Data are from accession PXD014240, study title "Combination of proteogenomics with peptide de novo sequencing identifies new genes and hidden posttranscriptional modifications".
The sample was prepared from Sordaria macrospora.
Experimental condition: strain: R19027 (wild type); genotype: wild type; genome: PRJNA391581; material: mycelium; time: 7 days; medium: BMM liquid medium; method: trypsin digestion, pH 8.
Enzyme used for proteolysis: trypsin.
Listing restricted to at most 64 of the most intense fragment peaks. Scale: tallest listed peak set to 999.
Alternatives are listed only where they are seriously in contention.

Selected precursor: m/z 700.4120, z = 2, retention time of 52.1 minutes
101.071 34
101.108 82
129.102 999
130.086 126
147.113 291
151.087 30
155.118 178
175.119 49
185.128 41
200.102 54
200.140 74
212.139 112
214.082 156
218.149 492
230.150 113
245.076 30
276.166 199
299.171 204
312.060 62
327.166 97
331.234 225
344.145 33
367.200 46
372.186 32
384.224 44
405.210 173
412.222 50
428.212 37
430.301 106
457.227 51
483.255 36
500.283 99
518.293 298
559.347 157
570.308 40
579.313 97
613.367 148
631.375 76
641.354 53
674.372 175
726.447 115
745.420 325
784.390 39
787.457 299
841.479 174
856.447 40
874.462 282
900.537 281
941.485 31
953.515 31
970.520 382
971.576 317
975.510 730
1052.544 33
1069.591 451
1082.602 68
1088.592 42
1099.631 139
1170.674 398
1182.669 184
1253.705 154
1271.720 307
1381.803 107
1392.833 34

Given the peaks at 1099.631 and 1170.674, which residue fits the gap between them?
The residue matching the gap of 71.043 is alanine (A), residue mass 71.037.

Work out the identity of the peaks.
101.07 = imm(Q); 101.11 = a1+; 129.10 = y1-H2O+; 130.09 = y1-NH3+; 147.11 = y1+; 185.13 = int. AL; 200.10 = int. AQ; 200.14 = y2-H2O+; 212.14 = b2-H2O+; 218.15 = y2+; 230.15 = b2+; 245.08 = int. DE; 331.23 = y3+; 344.15 = int. DEV; 372.19 = int. TAQA; 384.22 = int. AQAL; 412.22 = b4-NH3+; 430.30 = y4+; 457.23 = int. IDEV; 483.26 = b5-NH3+; 500.28 = b5+; 559.35 = y5+; 613.37 = b6+; 674.37 = y6+; 726.45 = b7+; 787.46 = y7+; 841.48 = b8+; 900.54 = y8+; 970.52 = b9+; 971.58 = y9+; 1069.59 = b10+; 1082.60 = y10-NH3+; 1099.63 = y10+; 1170.67 = y11+; 1182.67 = b11+; 1253.71 = b12+; 1271.72 = y12+

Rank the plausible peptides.
KTAQALIDEVLAK, 0.99

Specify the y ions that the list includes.
y1, y2, y3, y4, y5, y6, y7, y8, y9, y10, y11 and y12.

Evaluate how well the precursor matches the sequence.
Calculation gives m/z 700.4114, hence an error of +0.9 ppm.

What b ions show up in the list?
b2, b5, b6, b7, b8, b9, b10, b11 and b12.